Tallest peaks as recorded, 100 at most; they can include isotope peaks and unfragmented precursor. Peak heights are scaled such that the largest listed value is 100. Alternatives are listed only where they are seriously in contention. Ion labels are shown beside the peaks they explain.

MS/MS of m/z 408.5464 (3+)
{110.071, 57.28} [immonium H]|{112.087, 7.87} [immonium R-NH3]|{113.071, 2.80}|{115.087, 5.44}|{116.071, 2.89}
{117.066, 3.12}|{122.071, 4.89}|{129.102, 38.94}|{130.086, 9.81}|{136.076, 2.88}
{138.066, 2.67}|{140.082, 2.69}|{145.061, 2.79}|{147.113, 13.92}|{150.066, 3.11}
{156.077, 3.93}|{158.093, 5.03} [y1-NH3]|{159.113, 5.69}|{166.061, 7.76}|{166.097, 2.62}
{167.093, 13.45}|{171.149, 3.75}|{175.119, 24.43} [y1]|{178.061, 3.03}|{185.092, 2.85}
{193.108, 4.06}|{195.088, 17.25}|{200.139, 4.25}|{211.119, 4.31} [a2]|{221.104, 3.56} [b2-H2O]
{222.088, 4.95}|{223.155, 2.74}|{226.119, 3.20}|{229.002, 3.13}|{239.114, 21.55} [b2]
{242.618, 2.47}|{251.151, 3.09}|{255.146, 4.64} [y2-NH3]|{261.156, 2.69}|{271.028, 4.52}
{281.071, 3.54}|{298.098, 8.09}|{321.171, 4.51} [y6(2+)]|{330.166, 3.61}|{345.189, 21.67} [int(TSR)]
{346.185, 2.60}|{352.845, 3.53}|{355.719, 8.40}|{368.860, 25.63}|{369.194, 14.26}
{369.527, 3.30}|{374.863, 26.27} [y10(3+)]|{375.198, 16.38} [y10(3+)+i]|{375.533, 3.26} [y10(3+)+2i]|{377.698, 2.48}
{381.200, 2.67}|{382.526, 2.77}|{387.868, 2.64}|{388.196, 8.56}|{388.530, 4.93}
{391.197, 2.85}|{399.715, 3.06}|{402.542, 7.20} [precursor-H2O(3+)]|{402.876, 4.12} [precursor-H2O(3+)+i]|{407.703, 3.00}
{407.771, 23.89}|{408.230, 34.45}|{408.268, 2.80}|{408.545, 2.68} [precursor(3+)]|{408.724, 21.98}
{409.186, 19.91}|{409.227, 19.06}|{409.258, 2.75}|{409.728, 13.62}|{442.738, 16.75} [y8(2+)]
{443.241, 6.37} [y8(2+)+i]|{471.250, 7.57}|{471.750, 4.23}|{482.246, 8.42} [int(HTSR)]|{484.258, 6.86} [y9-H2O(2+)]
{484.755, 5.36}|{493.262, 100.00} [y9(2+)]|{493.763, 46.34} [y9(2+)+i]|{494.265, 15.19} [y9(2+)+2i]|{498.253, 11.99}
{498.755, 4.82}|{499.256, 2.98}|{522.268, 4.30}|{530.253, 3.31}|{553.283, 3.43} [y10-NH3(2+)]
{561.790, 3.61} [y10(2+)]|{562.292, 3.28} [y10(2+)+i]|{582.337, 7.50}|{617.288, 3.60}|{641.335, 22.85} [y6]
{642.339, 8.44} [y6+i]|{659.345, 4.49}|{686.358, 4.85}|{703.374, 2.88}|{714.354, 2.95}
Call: THTSRPSNAPR
Confidence: secure, 99%
Formula: C49H82N20O17
Explained intensity: 47%
Backbone bonds with an ion: 5 of 10
Neutral mass: 1222.617 Da
Cleavage: one end was not made by the enzyme
Order not fixed by the main ion series: S4-R5, P6-P10

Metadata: The enzyme used for digestion was trypsin. Fragment spectra were generated by HCD and measured on Orbitrap Exploris 480.